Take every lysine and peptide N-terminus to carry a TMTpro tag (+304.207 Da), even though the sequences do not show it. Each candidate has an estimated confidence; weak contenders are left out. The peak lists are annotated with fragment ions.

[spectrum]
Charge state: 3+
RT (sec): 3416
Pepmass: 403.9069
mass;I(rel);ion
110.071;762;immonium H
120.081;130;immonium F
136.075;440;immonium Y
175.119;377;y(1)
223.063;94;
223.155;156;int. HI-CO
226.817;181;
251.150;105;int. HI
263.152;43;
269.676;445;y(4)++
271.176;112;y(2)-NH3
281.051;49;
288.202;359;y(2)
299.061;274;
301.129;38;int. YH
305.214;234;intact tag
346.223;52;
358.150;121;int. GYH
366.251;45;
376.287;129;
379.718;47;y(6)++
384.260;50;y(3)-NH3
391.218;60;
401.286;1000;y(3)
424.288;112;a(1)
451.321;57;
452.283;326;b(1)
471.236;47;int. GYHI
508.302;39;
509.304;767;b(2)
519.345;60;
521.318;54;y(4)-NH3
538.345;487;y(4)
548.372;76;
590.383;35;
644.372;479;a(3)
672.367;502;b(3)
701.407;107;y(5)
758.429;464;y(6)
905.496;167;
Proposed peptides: {"FGYHIIR": "99%"}
Mods: only the fixed ones
Monoisotopic mass: 1208.6991 Da
Mass error: -0.2 ppm
Bond coverage: 6 of 6
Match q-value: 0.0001
Measured neutral mass: 1208.699 Da
Order taken from the database: none

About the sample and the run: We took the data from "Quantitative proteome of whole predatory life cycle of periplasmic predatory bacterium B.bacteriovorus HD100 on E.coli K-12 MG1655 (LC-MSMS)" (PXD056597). The sample comes from Bdellovibrio bacteriovorus HD100. Sample conditions: strain: HD100 and K-12 MG1655; material: cell pellet; genotype: wild type; medium: Ca/HEPES buffer. Protease: trypsin. Instrument: Orbitrap Fusion Lumos.